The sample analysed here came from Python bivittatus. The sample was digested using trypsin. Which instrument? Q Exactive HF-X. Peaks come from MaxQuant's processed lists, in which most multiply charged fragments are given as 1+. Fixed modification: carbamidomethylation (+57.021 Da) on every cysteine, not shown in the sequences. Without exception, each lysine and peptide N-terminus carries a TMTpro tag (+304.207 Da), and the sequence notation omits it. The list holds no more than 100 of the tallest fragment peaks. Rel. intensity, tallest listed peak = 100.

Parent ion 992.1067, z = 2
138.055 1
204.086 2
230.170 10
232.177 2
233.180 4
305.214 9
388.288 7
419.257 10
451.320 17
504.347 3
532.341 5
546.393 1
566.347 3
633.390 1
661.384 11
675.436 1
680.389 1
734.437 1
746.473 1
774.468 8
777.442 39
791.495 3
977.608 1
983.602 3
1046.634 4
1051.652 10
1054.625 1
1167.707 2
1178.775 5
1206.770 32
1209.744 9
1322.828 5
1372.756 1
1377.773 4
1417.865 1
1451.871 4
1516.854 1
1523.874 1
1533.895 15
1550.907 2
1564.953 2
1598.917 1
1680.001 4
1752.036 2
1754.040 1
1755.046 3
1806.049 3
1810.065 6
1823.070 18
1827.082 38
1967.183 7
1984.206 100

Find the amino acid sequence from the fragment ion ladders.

Converting the precursor at m/z 992.1067 (2+) to neutral mass gives 1982.199 Da.

y ions read from the C-terminal end; the starting point is water plus a proton (19.018):
y1 451.320: +432.302 = K(+304.21)
y2 566.347: +115.027 = D
y3 680.389: +114.042 = N
y4 777.442: +97.053 = P
y5 1209.744: +432.302 = K(+304.21)
y6 1322.828: +113.084 = L/I
y7 1451.871: +129.043 = E
y8 1564.953: +113.082 = L/I
Last y ion to whole peptide (MH+): 418.25 = N with the terminal +304.21

Start at 1.007 (a proton) and follow the b series from the N-terminus:
b1 419.257: +418.250 = N with the terminal +304.21
b2 532.341: +113.084 = L/I
b3 661.384: +129.043 = E
b4 774.468: +113.084 = L/I
b5 1206.770: +432.302 = K(+304.21)
b7 1417.865: +211.095 = a gap that fits N + P (order open)
Step from the final b ion to the whole peptide (MH+ - H2O): 547.33 = a gap that fits D + K(+304.21) (order open)

The match is the peptide NIELKPNDK. Its calculated mass is 1982.198 Da. The mass differences alone cannot distinguish L from I.

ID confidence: 0.99
Fragment ions: cleaved tag at 305.21, b(1) at 419.26, y(1) at 451.32, a(2) at 504.35, b(2) at 532.34, y(2) at 566.35, a(3) at 633.39, b(3) at 661.38, int. ELK at 675.44, y(3) at 680.39, a(4) at 746.47, b(4) at 774.47, y(4) at 777.44, precursor-NH3++ at 983.60, a(5) at 1178.78, b(5) at 1206.77, y(5) at 1209.74, y(6) at 1322.83, b(7) at 1417.87, y(7) at 1451.87, y(8) at 1564.95